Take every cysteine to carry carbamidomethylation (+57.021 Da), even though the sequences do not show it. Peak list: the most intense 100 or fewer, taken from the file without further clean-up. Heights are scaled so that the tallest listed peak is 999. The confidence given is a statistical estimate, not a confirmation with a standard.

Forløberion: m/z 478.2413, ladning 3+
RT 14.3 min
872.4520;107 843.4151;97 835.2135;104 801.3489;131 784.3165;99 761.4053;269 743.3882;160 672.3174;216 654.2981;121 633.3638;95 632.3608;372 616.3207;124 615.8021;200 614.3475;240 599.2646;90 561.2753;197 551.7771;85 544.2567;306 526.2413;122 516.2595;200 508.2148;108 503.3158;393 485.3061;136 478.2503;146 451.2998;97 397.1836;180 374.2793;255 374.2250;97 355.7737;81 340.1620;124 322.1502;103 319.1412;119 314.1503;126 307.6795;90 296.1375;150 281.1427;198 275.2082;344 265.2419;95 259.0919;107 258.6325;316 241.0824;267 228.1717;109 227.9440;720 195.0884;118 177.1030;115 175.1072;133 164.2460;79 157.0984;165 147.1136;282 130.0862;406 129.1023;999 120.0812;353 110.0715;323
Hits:
- TTHGFQEEEVKK [secure]
Precursor error: +1.9 ppm
Share of listed intensity explained: 70%
Cleavages seen: 10 of 11
Termini: one end was not made by the enzyme
Residues the ladder does not order: none
What each peak is:
y1 +K	147.1136
y2 +K	275.2082
y3 +V	374.2793
y4 +E	503.3158
y5 +E	632.3608
y6 +E	761.4053
y10^2	615.8021
b3 +TTH	340.1620
b4 +G	397.1836
b5 +F	544.2567
b6 +Q	672.3174
b7 +E	801.3489
y1-H2O	129.1023
y1-NH3	130.0862
y4-H2O	485.3061
y5-H2O	614.3475
y5-H2O^2	307.6795
y6-H2O	743.3882
y7-NH3	872.4520
b3-H2O	322.1502
b5-H2O	526.2413
b6-H2O	654.2981
b7-NH3	784.3165
a2	175.1072
a5	516.2595
HG internal	195.0884
VK internal	228.1717
EE-H2O internal	241.0824
EE internal	259.0919
THG internal	296.1375
imm H	110.0715
imm F	120.0812
y5 iso1	633.3638

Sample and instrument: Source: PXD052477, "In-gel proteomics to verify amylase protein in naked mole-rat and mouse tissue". The study's record names Mus musculus and Heterocephalus glaber. Sample conditions: extract: in-gel tryptic digest. Enzymatic digestion was performed using trypsin. Mass spectrometer: Orbitrap Exploris 480. Fragmentation method: HCD.